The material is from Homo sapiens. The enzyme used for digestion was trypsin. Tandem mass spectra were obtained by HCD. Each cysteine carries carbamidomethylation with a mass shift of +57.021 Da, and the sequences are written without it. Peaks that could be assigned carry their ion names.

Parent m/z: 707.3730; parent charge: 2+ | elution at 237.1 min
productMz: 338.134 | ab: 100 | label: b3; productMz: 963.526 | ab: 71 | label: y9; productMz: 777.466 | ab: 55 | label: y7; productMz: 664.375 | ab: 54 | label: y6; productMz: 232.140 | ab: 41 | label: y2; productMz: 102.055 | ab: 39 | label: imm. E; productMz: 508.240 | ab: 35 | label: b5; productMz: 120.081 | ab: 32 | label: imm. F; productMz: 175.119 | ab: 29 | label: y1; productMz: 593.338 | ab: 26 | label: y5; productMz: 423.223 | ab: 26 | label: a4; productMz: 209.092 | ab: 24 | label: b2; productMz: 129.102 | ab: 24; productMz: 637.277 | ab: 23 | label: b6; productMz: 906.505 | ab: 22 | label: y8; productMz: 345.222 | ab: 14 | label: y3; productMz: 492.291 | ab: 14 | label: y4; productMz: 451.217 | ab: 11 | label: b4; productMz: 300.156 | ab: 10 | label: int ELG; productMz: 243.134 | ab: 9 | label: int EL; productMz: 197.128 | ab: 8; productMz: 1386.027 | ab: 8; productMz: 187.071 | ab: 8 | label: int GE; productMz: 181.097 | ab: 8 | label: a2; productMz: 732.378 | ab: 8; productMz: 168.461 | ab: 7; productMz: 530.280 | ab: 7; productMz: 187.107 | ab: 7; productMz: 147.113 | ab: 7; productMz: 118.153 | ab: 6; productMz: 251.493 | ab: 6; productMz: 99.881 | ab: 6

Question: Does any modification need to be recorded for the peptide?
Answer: Yes, it bears cyclisation to pyroglutamate on the N-terminus.

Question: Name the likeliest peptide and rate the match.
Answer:
1. (pyro)-QPELGELATFLGR (confidence 99%)

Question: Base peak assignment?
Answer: m/z 338.134 is due to b3, that is, the first 3 residues (QPE), charge 1+.

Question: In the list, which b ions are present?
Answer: b2, b3, b4, b5 and b6.

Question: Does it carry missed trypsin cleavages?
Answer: No missed cleavages.

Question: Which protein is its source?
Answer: Phosphoinositide 3-kinase regulatory subunit 6 (PIK3R6, Q5UE93), residues 471 to 483.